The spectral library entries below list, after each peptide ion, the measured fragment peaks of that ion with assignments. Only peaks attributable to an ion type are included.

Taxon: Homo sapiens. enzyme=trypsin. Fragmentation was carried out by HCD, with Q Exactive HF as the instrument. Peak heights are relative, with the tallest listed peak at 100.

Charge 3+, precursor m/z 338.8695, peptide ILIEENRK
74.06 2 y1^2+
84.05 9 imm. E-H2O
84.08 13 imm. K-NH3
86.10 100 imm. L/I
87.06 5 imm. N
102.06 8 imm. E
129.10 16 y1-H2O
130.09 4 y1-NH3
147.11 9 y1
199.18 15 a2
209.17 2 b2-H2O
215.14 7 internal IE-CO
227.18 5 b2
243.13 2 internal IE
303.21 3 y2
322.25 22 b3-H2O
329.17 4 y5-H2O^2+
417.25 3 y3
546.29 4 y4
675.34 15 y5
788.41 2 y6
Match confidence: 99%

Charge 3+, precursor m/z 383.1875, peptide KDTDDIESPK
84.05 19 imm. E-H2O
84.08 64 imm. K-NH3
86.10 100 imm. L/I
88.04 69 imm. D
102.06 14 imm. E
129.10 76 y1-H2O
130.09 22 y1-NH3
147.11 27 y1
226.12 10 b2-H2O
244.13 8 b2
244.17 25 y2
331.20 10 y3
442.23 10 y4-H2O
460.25 7 y4
575.23 17 b5
Match confidence: 99%

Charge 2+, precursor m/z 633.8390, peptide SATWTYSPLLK
129.10 20 y1-H2O
130.09 14 y1-NH3
131.08 34 a2
136.08 16 imm. Y
141.07 4 b2-H2O
147.11 20 y1
159.08 60 b2
159.09 100 imm. W
211.14 5 internal PL
260.20 12 y2
288.13 20 internal TW
298.18 5 internal SPL
324.23 4 internal PLL
428.19 6 b4-H2O
470.33 43 y4
557.37 25 y5
821.48 72 y7
1007.55 22 y8
1108.61 6 y9
Match confidence: 99%

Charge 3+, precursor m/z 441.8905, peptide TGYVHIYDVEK
102.06 25 imm. E
110.07 85 imm. H
129.10 76 y1-H2O
130.09 52 y1-NH3
131.08 18 a2
136.08 71 imm. Y
147.11 100 y1
258.14 13 y2-H2O
276.16 15 y2
375.22 12 y3
452.23 38 y7^2+
457.22 6 internal GYVH
611.81 20 y10^2+
653.31 21 y5
766.40 22 y6
903.45 16 y7
Match confidence: 99%